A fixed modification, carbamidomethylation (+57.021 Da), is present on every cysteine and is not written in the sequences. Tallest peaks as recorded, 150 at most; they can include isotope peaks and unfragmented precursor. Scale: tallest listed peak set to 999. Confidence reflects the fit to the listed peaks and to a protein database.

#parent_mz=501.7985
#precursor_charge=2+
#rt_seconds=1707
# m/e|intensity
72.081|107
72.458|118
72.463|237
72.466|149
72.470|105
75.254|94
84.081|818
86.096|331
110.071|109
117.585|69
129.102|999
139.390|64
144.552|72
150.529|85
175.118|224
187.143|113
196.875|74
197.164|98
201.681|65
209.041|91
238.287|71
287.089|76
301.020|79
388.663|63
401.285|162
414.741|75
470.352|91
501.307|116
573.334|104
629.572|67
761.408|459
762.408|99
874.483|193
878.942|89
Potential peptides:
  KISTGDLLR (firm)
Modifications: none; Intensity explained: 43%; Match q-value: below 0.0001; Protein's organism: Nitrospira moscoviensis
Identified fragments: 84.081 K-NH3 immonium; 86.096 L/I immonium; 175.118 y1; 401.285 y3; 414.741 b8++; 573.334 y5; 761.408 y7; 762.408 y7 iso1; 874.483 y8

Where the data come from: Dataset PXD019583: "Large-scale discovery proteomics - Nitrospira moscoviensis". Sample: Nitrospira moscoviensis. Sample conditions: run type: fraction series; strain: M-1; genome: NZ_CP011801.1; material: cells; medium: NOB mineral salts medium with nitrite; setting: membrane bioreactor, steady state; extract: soluble protein fraction, high pH reversed-phase fractionated; fraction: high pH fraction 6. Protein cleavage by trypsin. Mass spectrometer: Q Exactive.